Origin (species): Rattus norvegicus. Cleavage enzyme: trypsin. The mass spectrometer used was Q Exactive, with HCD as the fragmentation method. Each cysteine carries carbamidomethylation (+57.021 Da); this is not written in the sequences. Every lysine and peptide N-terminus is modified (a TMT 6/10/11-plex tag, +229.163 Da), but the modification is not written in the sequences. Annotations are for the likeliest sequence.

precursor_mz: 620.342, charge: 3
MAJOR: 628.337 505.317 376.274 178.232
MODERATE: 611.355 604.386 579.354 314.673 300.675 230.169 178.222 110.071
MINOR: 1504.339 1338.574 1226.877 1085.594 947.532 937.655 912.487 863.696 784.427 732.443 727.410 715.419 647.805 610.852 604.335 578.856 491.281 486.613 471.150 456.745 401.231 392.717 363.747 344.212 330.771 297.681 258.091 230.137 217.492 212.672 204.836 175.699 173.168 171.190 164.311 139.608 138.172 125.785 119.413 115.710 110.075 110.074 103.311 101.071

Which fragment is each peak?
m/z 376.274: y1 +K
m/z 505.317: y2 +E
m/z 604.386: y3 +V
m/z 732.443: y4 +Q
m/z 947.532: y6 +SQ
m/z 344.212: b1 +N
m/z 491.281: b2 +F
m/z 628.337: b3 +H
m/z 314.673: b3²⁺
m/z 727.410: b4 +V
m/z 784.427: b5 +G
m/z 392.717: b5²⁺
m/z 912.487: b6 +Q
m/z 456.745: b6²⁺
m/z 715.419: y4-NH3
m/z 101.071: Imm-Q
m/z 110.071: Imm-H
m/z 230.169: intact tag

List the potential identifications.
1. NFHVGQSQQVEK, 0.99

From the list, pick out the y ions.
y1, y2, y3, y4 and y6.